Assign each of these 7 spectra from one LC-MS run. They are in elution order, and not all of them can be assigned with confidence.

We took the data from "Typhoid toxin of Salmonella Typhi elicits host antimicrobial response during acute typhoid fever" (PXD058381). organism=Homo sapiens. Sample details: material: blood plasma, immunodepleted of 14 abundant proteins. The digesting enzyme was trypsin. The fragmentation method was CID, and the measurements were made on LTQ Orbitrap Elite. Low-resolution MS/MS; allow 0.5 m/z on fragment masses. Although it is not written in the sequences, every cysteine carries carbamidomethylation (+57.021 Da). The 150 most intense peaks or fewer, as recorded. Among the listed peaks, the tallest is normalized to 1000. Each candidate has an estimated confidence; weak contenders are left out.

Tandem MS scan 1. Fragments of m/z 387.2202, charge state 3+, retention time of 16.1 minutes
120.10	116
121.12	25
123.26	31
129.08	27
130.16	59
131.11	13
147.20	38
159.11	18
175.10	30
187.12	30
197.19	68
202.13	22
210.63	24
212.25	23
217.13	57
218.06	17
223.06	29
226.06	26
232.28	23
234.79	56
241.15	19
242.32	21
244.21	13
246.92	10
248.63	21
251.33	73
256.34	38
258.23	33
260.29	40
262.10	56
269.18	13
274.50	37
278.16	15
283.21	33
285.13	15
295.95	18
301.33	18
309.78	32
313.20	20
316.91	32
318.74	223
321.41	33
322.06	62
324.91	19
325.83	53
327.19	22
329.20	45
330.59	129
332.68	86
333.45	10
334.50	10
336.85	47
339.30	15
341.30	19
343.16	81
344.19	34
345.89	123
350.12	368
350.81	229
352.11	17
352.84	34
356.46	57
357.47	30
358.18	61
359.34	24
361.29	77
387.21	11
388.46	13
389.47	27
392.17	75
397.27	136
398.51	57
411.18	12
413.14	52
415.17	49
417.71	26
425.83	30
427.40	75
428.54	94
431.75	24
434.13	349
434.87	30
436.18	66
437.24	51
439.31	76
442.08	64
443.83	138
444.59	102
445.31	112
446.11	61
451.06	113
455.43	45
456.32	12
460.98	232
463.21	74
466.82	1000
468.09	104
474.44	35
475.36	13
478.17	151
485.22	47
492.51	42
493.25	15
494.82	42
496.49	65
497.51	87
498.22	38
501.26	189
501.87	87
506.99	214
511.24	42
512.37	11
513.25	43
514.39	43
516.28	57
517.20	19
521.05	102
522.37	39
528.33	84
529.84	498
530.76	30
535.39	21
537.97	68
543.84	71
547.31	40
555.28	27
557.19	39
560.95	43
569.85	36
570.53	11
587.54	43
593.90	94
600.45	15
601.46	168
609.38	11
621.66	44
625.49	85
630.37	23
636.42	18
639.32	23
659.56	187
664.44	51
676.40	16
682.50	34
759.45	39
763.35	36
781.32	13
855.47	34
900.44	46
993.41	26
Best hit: TGDKVYVHLK
How sure: firm
Peak annotations: y1+ at 147.20 | y2+ at 260.29 | y3+ at 397.27 | y5+ at 659.56 | y5++ at 330.59 | y7++ at 443.83 | y9++ at 529.84 | b6+ at 664.44 | b6++ at 332.68 | b7+ at 763.35 | b8+ at 900.44 | b8++ at 451.06 | y9-H2O++ at 521.05 | b5+ or y8++ at 501.26

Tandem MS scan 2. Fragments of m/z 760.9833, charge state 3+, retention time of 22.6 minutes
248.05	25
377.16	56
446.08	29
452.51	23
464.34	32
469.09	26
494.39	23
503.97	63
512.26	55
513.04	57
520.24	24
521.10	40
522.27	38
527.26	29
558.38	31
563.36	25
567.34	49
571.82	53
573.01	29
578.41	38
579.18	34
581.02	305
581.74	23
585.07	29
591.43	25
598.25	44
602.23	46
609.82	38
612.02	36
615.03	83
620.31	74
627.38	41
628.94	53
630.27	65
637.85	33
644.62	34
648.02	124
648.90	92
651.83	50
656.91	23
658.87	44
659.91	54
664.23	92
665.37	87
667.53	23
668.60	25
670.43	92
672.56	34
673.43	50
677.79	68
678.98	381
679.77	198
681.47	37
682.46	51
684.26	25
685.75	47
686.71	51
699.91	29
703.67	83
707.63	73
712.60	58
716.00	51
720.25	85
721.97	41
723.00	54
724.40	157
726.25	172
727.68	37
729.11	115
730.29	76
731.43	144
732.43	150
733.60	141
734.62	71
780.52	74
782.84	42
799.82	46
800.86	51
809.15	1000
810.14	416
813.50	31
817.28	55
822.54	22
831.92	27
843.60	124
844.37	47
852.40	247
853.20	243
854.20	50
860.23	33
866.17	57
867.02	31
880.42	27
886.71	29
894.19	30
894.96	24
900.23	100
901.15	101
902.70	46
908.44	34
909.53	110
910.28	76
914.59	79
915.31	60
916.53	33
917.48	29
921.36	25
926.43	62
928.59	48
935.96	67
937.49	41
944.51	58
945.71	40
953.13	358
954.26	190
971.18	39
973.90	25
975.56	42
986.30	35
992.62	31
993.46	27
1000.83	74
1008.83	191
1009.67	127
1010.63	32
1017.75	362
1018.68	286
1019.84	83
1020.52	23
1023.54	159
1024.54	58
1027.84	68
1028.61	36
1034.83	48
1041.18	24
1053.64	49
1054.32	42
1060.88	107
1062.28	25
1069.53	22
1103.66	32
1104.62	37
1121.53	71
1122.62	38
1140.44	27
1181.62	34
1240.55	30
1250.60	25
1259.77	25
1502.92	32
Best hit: SCESNSP[+15.9949]FPVHPGTAECCTK
How sure: tentative
Other possibilities: SCESNSPFP[+15.9949]VHPGTAECCTK (speculative)
These differ only in where the modification sits.
Peak annotations for the first candidate: y8+ at 926.43 | y9+ at 1023.54 | y10++ at 581.02 | y14++ at 809.15 | y16++ at 909.53 | y17++ at 953.13 | b3+ at 377.16 | b10+ at 1121.53 | y15-H2O++ at 843.60 | y15++ or y7-NH3+ at 852.40 | y18++ or b18++ at 1017.75 | y9+ isotope at 1024.54 | b10+ isotope at 1122.62

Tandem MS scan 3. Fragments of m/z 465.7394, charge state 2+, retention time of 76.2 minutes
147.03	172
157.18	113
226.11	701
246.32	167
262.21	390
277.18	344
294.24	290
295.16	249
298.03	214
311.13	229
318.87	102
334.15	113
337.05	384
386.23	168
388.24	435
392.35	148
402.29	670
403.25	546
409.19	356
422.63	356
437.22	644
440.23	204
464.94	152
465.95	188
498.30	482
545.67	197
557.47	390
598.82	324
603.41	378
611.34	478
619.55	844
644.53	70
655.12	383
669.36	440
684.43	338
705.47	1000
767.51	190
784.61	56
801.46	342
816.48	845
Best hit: PQCVAIDK
How sure: good
Peak annotations: y1+ at 147.03 | y2+ at 262.21 | y6+ at 705.47 | b2+ at 226.11 | b3+ at 386.23 | b6+ at 669.36 | b7+ at 784.61 | b7-NH3+ at 767.51

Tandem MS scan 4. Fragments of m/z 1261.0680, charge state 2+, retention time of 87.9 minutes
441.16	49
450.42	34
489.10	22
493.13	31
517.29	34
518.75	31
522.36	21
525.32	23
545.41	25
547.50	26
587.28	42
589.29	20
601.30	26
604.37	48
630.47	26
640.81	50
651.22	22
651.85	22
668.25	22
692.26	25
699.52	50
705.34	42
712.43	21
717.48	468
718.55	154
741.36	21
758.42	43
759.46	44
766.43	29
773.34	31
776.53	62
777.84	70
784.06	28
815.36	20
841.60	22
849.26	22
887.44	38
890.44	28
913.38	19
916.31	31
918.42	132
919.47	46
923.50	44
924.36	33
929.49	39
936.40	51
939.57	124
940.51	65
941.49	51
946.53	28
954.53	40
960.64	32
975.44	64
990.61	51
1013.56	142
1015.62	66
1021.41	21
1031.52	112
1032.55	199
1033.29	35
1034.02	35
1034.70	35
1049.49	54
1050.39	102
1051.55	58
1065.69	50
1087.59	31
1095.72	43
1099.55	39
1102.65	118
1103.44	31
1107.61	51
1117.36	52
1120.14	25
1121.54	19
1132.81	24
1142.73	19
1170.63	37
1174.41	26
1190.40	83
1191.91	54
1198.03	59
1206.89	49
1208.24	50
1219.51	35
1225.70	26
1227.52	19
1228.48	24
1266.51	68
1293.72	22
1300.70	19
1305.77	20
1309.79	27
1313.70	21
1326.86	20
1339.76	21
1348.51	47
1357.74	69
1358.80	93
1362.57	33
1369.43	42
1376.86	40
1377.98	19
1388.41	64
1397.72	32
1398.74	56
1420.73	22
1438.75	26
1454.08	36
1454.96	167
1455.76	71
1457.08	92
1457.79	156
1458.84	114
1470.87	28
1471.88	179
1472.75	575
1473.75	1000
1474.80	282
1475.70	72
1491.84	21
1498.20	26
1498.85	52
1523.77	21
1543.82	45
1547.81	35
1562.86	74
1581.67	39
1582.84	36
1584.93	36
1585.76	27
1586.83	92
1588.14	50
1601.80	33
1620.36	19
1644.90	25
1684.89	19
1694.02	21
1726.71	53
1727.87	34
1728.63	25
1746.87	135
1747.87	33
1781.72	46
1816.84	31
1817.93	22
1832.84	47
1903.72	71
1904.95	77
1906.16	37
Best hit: SGAGTEDSACIPW[+15.9949]AYYSTVDQVK
How sure: speculative
Peak annotations: y8+ at 939.57 | y9+ at 1102.65 | y12+ at 1472.75 | y15+ at 1816.84 | b8+ at 705.34 | b10+ at 936.40 | b11+ at 1049.49 | b13+ at 1348.51 | b17+ at 1832.84 | y11-H2O+ at 1357.74 | y11-NH3+ at 1358.80 | b10-H2O+ at 918.42 | b11-H2O+ at 1031.52 | b10-H2O+ isotope at 919.47 | y8+ isotope at 940.51 | y15+ isotope at 1817.93

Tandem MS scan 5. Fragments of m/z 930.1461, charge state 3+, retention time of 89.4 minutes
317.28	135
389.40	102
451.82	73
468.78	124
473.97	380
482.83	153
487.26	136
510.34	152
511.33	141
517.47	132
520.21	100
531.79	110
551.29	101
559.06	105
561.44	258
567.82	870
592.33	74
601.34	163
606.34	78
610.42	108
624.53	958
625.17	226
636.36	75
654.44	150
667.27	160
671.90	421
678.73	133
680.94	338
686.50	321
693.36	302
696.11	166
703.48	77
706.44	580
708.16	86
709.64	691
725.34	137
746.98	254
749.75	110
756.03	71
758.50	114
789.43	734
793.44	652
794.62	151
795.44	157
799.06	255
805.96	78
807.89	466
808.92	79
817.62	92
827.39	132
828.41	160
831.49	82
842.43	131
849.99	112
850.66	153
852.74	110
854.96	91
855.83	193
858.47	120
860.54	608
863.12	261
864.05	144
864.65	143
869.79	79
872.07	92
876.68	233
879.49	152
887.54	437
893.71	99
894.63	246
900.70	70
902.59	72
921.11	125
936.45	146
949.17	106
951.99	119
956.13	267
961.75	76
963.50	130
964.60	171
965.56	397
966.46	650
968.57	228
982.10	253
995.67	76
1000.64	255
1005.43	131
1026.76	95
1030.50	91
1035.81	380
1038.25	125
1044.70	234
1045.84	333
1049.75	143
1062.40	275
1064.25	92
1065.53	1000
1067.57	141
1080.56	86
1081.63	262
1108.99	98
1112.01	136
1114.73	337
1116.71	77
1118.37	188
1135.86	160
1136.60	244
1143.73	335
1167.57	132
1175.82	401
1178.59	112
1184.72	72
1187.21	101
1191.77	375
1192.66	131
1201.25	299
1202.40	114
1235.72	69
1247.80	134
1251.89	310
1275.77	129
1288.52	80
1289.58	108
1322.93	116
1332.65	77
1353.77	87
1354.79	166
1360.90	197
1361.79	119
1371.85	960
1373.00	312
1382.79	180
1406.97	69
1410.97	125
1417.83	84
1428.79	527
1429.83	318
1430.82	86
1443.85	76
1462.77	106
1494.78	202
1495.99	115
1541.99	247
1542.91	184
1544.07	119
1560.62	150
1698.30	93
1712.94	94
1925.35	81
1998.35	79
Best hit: ERGPEEEHLGILGPVIW[+15.9949]AEVGDTIR
How sure: fair
Peak annotations: y3+ at 389.40 | y5+ at 561.44 | y7+ at 789.43 | y8+ at 860.54 | y10+ at 1175.82 | y12+ at 1371.85 | y12++ at 686.50 | y13+ at 1428.79 | y14+ at 1541.99 | y24+++ at 887.54 | b7+ at 827.39 | b8+ at 964.60 | b8++ at 482.83 | b10++ at 567.82 | b11+ at 1247.80 | b11++ at 624.53 | b12+ at 1360.90 | b12++ at 680.94 | b13+ at 1417.83 | b13++ at 709.64 | b15++ at 807.89 | b18++ at 1000.64 | b19++ at 1065.53 | b20++ at 1114.73 | b5-H2O+ at 551.29 | b10-H2O+ at 1116.71 | b12-H2O++ at 671.90 | b22-H2O++ at 1191.77 | b12+ isotope at 1361.79 | y12+ isotope at 1373.00 | y13+ isotope at 1429.83 | y14+ isotope at 1542.91

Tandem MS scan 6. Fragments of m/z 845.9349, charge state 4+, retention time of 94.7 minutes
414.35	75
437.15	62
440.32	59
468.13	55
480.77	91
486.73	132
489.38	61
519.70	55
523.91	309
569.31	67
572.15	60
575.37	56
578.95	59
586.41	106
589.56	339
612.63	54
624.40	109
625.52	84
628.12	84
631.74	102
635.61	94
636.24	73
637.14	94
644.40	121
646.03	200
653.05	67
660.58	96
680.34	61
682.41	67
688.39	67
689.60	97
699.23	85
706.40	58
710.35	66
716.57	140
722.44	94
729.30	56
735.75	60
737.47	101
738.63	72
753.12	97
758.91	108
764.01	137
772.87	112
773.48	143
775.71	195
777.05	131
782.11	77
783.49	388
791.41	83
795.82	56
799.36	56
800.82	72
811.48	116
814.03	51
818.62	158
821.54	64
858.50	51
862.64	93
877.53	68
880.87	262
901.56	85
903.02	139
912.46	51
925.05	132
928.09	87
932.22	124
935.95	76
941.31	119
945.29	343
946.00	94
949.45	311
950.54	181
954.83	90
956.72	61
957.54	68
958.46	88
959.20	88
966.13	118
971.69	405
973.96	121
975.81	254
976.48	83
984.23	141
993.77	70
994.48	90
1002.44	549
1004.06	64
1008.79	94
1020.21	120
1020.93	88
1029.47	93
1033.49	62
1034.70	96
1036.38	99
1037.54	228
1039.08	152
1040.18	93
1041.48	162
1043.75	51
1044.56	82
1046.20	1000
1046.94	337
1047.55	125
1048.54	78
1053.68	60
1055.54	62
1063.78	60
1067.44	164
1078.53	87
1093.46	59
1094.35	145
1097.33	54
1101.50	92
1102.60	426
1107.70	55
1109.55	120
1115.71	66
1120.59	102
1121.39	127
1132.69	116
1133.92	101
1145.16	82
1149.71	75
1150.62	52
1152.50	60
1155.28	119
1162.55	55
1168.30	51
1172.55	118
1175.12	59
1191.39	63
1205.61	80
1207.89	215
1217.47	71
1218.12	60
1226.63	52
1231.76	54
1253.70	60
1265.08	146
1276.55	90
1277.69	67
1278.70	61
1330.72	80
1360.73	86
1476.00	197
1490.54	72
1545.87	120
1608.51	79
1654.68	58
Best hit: VPNQGIIINPMLSDETNICN[+0.9840]GKPVDGLTTLR
How sure: good
Peak annotations: y6+ at 660.58 | y7+ at 775.71 | y9+ at 971.69 | y16++ at 880.87 | y17++ at 945.29 | y18++ at 1002.44 | y19++ at 1046.20 | y20++ at 1102.60 | y21++ at 1168.30 | b7+ at 722.44 | b9+ at 949.45 | b10++ at 523.91 | b11++ at 589.56 | b18++ at 975.81 | b8-NH3+ at 818.62 | b10+ or b19-H2O++ at 1046.94 | b9+ isotope at 950.54

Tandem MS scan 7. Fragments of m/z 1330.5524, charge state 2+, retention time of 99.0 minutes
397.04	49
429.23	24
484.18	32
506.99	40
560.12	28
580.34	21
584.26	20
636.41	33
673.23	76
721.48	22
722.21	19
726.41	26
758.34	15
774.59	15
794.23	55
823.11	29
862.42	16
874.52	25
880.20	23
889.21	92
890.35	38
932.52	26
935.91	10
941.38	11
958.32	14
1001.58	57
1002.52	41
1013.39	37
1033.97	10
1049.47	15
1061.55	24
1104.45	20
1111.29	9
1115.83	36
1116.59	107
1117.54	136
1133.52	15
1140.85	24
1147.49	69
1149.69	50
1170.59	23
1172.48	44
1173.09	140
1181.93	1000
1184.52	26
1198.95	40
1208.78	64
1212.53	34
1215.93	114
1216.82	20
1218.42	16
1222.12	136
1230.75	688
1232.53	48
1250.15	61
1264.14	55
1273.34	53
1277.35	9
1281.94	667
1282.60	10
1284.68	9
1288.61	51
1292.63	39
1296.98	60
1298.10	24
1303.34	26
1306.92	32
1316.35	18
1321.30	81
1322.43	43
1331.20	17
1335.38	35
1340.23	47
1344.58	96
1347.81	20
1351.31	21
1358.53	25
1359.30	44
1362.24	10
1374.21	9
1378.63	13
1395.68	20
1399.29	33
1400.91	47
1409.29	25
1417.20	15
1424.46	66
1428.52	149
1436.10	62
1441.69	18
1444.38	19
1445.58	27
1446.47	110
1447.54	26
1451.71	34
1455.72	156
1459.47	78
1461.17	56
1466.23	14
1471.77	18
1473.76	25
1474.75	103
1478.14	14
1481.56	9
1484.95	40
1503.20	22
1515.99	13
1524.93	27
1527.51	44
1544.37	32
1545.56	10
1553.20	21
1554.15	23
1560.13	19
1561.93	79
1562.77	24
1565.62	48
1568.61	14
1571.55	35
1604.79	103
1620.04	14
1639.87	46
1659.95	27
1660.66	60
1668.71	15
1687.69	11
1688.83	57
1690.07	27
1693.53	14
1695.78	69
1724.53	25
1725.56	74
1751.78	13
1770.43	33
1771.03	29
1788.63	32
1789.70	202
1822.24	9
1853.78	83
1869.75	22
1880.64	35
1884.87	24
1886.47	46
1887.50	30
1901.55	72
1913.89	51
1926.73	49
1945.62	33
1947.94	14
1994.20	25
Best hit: SLPGES[+79.9663]EEM[+15.9949]MEEVDQVTLYSYK
How sure: fair
Other possibilities: SLP[+15.9949]GES[+79.9663]EEMMEEVDQVTLYSYK (speculative); SLPGES[+79.9663]EEMM[+15.9949]EEVDQVTLYSYK (speculative)
These differ only in where the modification sits.
Peak annotations for the first candidate: y8+ at 1001.58 | y9+ at 1116.59 | y10+ at 1215.93 | y11+ at 1344.58 | y12+ at 1473.76 | y13+ at 1604.79 | y20++ at 1230.75 | b5+ at 484.18 | b12+ at 1445.58 | y12-H2O+ at 1455.72 | y19-H2O++ at 1173.09 | b9-H3PO4+ at 958.32 | b11-H3PO4+ at 1218.42 | b12-NH3+ at 1428.52 | b13-H3PO4+ at 1446.47 | b16-H3PO4+ at 1788.63 | b16-NH3+ at 1869.75 | y19++ or y20-H3PO4++ at 1181.93 | p-H3PO4++ at 1281.94 | p-H2O++ at 1321.30 | y8+ isotope at 1002.52 | y10+ isotope at 1216.82 | b13-H3PO4+ isotope at 1447.54